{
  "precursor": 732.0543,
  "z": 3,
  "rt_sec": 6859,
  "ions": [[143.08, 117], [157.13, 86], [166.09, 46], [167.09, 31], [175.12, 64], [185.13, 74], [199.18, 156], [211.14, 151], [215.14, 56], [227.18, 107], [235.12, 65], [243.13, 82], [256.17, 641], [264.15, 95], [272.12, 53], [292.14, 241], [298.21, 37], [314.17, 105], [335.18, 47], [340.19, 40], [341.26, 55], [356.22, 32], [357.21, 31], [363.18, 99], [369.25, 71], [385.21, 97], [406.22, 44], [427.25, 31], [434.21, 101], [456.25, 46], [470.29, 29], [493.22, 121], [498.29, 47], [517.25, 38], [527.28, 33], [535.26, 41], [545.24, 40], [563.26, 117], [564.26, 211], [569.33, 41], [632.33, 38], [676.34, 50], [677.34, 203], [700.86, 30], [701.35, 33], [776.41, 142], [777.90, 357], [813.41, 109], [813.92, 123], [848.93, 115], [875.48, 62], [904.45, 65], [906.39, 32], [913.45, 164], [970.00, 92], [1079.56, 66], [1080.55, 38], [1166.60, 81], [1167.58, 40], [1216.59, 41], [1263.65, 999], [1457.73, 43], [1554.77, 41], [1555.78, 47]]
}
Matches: {"AALLEAAPGHPSGFVVLASC(cam)AR": "secure"}
Modified residues: carbamidomethylation on C20
Explained intensity: 83%
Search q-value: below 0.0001
Observed mass: 2193.141 Da
What each peak is: b2 143.08; internal-AL-CO 157.13; y1 175.12; internal-AL 185.13; internal-LL-CO 199.18; internal-LE-CO 215.14; internal-LL 227.18; internal-HP 235.12; internal-LE 243.13; b3 256.17; internal-EAA 272.12; internal-PGH 292.14; internal-ALL 298.21; internal-LEA 314.17; a4 341.26; internal-LLE 356.22; internal-APGH 363.18; b4 369.25; internal-LEAA 385.21; internal-ALLE 427.25; a5 470.29; y4 493.22; b5 498.29; y5 564.26; b6 569.33; y12++ 632.33; y6 677.34; y13++ 700.86; y13++ isotope 701.35; y7 776.41; y15++ 777.90; y16++ 813.41; y16++ isotope 813.92; y17++ 848.93; y8 875.48; y18-H2O++ 904.45; y18++ 913.45; y19++ 970.00; y10 1079.56; y11 1166.60; y12 1263.65; y14 1457.73; y15 1554.77; y15 isotope 1555.78

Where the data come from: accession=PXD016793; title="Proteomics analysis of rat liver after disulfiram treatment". The biological material was derived from Rattus norvegicus. Experimental condition: strain: Sprague-Dawley; material: liver; treatment: none (standard diet alone); dose: 0 mg/kg body weight; medium: standard diet; time: 12 weeks. Protease for the digest: trypsin. For these measurements the instrument was Q Exactive and fragmentation was done by HCD.